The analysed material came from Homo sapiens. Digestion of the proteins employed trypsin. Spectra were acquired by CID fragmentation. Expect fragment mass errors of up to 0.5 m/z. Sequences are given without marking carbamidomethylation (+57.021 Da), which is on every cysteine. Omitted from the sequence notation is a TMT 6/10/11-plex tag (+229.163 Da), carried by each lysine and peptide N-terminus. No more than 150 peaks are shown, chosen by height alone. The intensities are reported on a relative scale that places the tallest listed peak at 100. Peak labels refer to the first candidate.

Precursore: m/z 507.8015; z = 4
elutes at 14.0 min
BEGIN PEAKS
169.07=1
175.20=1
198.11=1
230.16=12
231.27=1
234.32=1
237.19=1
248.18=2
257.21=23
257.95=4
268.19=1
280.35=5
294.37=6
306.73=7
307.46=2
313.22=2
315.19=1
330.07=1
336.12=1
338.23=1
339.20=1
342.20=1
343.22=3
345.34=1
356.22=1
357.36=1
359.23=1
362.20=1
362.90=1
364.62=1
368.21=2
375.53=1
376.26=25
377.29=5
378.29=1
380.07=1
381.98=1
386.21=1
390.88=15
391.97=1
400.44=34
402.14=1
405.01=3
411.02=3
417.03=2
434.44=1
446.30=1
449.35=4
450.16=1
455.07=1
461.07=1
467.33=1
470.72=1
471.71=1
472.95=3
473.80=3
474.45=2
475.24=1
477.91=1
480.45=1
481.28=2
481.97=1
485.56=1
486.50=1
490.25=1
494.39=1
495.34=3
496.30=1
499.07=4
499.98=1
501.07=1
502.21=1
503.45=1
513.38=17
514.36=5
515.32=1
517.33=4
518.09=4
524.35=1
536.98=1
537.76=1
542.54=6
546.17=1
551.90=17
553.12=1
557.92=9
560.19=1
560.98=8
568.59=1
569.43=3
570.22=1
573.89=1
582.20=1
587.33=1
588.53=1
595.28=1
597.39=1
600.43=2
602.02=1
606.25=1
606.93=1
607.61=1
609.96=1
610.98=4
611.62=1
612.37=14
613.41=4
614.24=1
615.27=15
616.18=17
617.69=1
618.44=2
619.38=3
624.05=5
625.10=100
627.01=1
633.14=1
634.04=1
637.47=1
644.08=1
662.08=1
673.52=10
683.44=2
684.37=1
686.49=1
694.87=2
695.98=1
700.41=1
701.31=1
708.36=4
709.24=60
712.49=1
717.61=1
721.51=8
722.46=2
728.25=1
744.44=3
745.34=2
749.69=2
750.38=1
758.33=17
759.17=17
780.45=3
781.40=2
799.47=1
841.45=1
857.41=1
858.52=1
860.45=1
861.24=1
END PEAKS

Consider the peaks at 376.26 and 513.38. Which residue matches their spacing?
Spacing 137.12 -> histidine (H), residue mass 137.06.

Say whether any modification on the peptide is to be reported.
No, nothing to report.

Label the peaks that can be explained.
376.26 [y1 +K] | 513.38 [y2 +H] | 257.21 [y2^2] | 612.37 [y3 +V] | 780.45 [y5 +PA] | 390.88 [y5^2] | 615.27 [y9^2] | 721.51 [y11^2 +PD] | 400.44 [b3^2 +KPD] | 560.98 [b6^2 +FSS] | 625.10 [b7^2 +Q] | 673.52 [b8^2 +P] | 709.24 [b9^2 +A] | 758.33 [b10^2 +V] | 495.34 [y2-H2O] | 551.90 [b6-H2O^2 or b11^3] | 377.29 [y1 M+1] | 496.30 [y2-H2O M+1] | 514.36 [y2 M+1] | 613.41 [y3 M+1]

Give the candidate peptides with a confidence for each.
KPDFSSQPAVHK
Confidence in the match: near certain

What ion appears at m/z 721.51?
Peak m/z 721.51 -> y11^2: the last 11 residues (PDFSSQPAVHK), charge 2+.

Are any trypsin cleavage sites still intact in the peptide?
None were missed.

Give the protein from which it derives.
Fibroblast growth factor receptor 2 (FGFR2, P21802), residues 406 to 417.